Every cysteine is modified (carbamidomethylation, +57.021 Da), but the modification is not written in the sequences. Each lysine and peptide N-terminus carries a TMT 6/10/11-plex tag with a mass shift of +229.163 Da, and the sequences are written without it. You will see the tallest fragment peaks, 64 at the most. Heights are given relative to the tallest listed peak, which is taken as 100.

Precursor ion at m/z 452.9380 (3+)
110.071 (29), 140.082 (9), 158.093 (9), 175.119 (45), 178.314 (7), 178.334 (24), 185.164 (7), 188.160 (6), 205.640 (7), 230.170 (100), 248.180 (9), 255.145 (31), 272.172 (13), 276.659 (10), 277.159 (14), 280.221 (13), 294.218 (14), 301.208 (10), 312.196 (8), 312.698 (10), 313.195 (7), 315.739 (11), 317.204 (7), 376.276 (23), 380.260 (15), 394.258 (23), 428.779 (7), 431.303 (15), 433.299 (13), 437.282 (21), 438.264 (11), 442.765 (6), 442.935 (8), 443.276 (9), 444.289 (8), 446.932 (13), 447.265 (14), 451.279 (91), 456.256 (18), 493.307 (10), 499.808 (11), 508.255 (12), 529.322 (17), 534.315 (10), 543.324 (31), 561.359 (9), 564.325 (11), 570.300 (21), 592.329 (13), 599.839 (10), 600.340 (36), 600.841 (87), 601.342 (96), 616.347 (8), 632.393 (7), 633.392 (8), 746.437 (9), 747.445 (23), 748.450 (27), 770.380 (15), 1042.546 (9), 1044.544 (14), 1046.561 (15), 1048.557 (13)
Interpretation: KAENPSPR
Estimated probability: 99%
Modified residues: only the fixed ones; Formula: C53[13C]8H103N15[15N]2O17; Calculated monoisotopic mass: 1355.7927 Da; Explained intensity: 38%; Neutral mass: 1355.792 Da; Stretches of unproven order: A2-E3
Labelled peaks:
mz,ion
158.093,y1-NH3
175.119,y1
230.170,cleaved tag
255.145,y2-NH3
272.172,y2
294.218,b1²⁺
394.258,b3²⁺
442.765,b4-NH3²⁺
446.932,precursor-H2O³⁺
447.265,precursor-NH3³⁺
451.279,b4²⁺
456.256,y4
499.808,b5²⁺
534.315,b6-H2O²⁺
543.324,b6²⁺
570.300,y5
770.380,y7

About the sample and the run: Sample origin: Homo sapiens. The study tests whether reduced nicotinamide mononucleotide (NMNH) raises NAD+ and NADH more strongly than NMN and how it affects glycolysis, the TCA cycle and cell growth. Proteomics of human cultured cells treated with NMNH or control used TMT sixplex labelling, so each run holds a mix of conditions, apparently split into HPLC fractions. Experimental condition: material: cultured cells. The peptides result from digestion with trypsin. Recorded with HCD fragmentation (instrument: Orbitrap Fusion Lumos).